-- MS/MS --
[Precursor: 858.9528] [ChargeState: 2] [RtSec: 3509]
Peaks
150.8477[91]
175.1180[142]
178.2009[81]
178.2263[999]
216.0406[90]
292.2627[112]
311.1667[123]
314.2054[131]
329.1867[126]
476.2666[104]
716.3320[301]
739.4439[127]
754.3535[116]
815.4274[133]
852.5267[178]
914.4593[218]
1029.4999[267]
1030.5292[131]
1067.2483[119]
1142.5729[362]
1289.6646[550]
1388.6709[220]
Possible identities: {"VGATVFLDVVPWEER": "99%"}
Error: +1.6 ppm | Share of listed intensity explained: 44% | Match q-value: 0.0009 | From protein: Uncharacterized protein (I4F81_007342, A0ACC3C488) | Residues: 133-147 | Measured neutral mass: 1715.891 Da | Specificity: one end was not made by the enzyme
What each peak is:
y1 175.12
y5 716.33
y7 914.46
y8 1029.50
y9 1142.57
y10 1289.66
b4 329.19
b4-H2O 311.17

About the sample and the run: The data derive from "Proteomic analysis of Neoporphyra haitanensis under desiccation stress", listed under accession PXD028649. Sample from Pyropia haitanensis. For digestion, trypsin was used. Peptides were fragmented with HCD and the spectra were recorded on Orbitrap Fusion Lumos.